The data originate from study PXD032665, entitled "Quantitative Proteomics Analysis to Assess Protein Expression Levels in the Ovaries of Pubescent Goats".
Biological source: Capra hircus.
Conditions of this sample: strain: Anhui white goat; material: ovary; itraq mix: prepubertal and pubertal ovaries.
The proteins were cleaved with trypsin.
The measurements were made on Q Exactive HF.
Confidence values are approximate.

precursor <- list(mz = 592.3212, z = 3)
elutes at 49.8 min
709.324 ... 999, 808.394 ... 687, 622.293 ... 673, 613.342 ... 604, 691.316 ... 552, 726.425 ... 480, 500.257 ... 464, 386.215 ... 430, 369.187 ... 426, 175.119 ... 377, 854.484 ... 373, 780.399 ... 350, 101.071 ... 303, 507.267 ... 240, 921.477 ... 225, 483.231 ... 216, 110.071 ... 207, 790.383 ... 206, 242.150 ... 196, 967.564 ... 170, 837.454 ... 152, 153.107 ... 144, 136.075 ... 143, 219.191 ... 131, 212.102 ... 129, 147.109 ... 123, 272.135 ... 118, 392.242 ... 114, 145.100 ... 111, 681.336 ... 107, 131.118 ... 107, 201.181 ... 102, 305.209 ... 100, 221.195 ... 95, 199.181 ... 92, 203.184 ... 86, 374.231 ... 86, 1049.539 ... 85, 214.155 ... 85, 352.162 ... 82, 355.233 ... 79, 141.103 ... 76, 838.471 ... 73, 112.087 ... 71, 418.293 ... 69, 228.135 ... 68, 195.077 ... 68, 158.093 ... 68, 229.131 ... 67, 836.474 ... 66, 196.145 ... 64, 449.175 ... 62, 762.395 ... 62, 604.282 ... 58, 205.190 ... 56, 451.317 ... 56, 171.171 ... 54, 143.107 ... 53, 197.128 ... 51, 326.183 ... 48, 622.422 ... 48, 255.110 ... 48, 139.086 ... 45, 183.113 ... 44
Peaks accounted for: 101.071 (Imm-Q); 112.087 (Imm-R-NH3); 158.093 (y1-NH3); 175.119 (y1); 212.102 (int. NP); 214.155 (int. IQ-CO); 228.135 (int. LN); 242.150 (int. IQ); 272.135 (y2-NH3); 305.209 (tag ion); 355.233 (int. IQL); 369.187 (y3-NH3); 386.215 (y3); 392.242 (b1); 483.231 (y4-NH3); 500.257 (y4); 507.267 (b2); 604.282 (b3-H2O); 613.342 (y5); 622.293 (b3); 681.336 (a4); 691.316 (b4-H2O); 709.324 (b4); 726.425 (y6); 780.399 (a5); 790.383 (b5-H2O); 808.394 (b5); 837.454 (y7-NH3); 854.484 (y7); 921.477 (b6); 967.564 (y8); 1049.539 (b7)
Leading candidate: [iTRAQ8plex]-SDDSVIQLLNPNR (near certain, 99%)
Modified residues: an iTRAQ 8-plex tag on the N-terminus
Elemental formula: C68[13C]7H127N22[15N]O26
Theoretical neutral mass: 1773.9528 Da
Mass error: -6.2 ppm
Matched intensity: 78%
Backbone bonds with an ion: 11 of 12
Measured neutral mass: 1773.942 Da
Residues the ladder does not order: P11-N12